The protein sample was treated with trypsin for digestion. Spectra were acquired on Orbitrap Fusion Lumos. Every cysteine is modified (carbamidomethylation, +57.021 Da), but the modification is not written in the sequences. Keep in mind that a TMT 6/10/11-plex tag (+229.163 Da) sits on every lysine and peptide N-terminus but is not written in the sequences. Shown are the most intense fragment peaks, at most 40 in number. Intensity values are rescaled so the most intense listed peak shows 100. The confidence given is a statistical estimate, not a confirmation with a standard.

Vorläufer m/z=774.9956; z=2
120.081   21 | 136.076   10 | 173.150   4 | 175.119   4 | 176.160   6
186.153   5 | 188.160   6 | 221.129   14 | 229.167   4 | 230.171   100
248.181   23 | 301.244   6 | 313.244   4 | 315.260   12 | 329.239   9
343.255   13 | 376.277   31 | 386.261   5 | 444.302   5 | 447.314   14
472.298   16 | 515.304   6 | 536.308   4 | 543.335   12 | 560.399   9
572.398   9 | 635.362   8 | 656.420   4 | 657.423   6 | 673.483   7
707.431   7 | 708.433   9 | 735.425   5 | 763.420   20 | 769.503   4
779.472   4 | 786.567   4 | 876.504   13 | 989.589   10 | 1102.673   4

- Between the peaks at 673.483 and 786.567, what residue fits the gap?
  Delta = 113.084; match: leucine or isoleucine (L/I) (residue mass 113.084).

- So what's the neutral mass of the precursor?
  From (m/z − 1.00728) × 2 we get 1547.977 Da.

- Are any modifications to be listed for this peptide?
  No, none to report.

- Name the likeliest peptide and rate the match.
  LEYQLLLAK (0.99)

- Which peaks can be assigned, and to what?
  y1	376.277
y2	447.314
y3	560.399
y4	673.483
y5	786.567
b1	343.255
b2	472.298
b3	635.362
b4	763.420
b5	876.504
b6	989.589
b7	1102.673
a1	315.260
a2	444.302
a4	735.425
imm. Y	136.076
intact tag	230.171

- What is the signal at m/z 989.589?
  The peak at m/z 989.589 is b6: the first 6 residues (LEYQLL), charge 1+.

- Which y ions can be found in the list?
  y1, y2, y3, y4 and y5.